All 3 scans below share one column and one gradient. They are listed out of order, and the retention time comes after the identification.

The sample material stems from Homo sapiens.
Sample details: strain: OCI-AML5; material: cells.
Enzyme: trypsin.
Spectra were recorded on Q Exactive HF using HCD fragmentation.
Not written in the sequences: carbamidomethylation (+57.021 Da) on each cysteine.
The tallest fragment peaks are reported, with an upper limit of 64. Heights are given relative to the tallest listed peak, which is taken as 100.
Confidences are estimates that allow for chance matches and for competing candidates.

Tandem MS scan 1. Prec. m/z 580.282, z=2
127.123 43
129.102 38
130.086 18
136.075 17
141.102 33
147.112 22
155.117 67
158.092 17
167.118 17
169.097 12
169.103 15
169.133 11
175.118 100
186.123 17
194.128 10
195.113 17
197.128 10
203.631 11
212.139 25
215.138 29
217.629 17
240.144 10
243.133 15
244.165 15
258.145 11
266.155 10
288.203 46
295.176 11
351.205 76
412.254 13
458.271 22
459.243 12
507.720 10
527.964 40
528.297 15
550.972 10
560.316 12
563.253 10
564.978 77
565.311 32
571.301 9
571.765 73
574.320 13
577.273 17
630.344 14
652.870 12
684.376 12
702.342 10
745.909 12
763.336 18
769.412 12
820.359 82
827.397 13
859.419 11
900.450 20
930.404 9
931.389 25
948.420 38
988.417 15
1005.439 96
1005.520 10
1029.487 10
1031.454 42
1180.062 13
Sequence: [+26.0157]-KGQGGECEIR
Confidence in the match: fairly high, 90%
Peaks accounted for: a1 at 127.12 | b1 at 155.12 | y1-NH3 at 158.09 | y1 at 175.12 | b2-H2O at 194.13 | b2-NH3 at 195.11 | b2 at 212.14 | int EI-CO at 215.14 | int EI at 243.13 | y2 at 288.20 | parent-NH3++ at 571.77 | y4 at 577.27 | y6 at 763.34 | y7 at 820.36 | y8-H2O at 930.40 | y8-NH3 at 931.39 | y8 at 948.42 | y9-NH3 at 988.42 | y9 at 1005.44
RT (min): 18.1

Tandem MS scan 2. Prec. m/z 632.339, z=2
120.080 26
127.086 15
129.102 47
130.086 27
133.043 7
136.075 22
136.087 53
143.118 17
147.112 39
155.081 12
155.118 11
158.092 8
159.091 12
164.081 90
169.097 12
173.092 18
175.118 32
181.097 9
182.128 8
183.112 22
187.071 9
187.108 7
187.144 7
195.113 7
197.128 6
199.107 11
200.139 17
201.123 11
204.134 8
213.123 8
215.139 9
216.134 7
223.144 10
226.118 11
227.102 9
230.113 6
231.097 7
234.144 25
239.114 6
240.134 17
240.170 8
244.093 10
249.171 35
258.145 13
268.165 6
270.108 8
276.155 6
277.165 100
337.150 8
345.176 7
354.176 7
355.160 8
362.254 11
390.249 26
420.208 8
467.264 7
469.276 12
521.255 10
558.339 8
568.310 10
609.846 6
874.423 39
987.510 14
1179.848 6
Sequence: [+26.0157]-HLIPAANTGESK
Confidence in the match: fairly high, 90%
Peaks accounted for: y1-H2O at 129.10 | y1-NH3 at 130.09 | a1 at 136.09 | y1 at 147.11 | b1 at 164.08 | int PA at 169.10 | int GE at 187.07 | y2-H2O at 216.13 | y2 at 234.14 | int PAA at 240.13 | a2 at 249.17 | b2 at 277.17 | y3-H2O at 345.18 | int PAAN at 354.18 | a3 at 362.25 | b3 at 390.25 | y4 at 420.21 | y5 at 521.26 | b5 at 558.34 | y9 at 874.42 | y10 at 987.51
RT (min): 55.8

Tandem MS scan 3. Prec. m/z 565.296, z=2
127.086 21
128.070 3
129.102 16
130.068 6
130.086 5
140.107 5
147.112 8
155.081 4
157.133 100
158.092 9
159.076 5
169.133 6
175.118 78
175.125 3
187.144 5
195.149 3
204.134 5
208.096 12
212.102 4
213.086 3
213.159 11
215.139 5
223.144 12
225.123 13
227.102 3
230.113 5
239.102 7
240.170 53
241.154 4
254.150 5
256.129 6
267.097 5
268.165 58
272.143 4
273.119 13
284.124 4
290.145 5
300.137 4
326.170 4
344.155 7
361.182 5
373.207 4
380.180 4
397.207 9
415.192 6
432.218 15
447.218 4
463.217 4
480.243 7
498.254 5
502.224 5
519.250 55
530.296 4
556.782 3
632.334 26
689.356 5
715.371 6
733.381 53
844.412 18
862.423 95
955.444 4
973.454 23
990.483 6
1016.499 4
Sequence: [+26.0157]-LQETLSAADR
Confidence in the match: fairly high, 90%
Peaks accounted for: b1 at 140.11 | y1-NH3 at 158.09 | int SA at 159.08 | y1 at 175.12 | int TL-CO at 187.14 | int SAA-H2O at 212.10 | int TL at 215.14 | int SAA at 230.11 | a2 at 240.17 | b2 at 268.17 | y2-NH3 at 273.12 | y2 at 290.15 | y3-NH3 at 344.16 | y3 at 361.18 | int TLSA at 373.21 | b3-NH3 at 380.18 | b3 at 397.21 | y4-NH3 at 415.19 | y4 at 432.22 | b4-H2O at 480.24 | b4 at 498.25 | y5-NH3 at 502.22 | y5 at 519.25 | parent-NH3++ at 556.78 | y6 at 632.33 | y7-H2O at 715.37 | y7 at 733.38 | y8-H2O at 844.41 | y8 at 862.42 | y9-NH3 at 973.45 | y9 at 990.48
RT (min): 47.5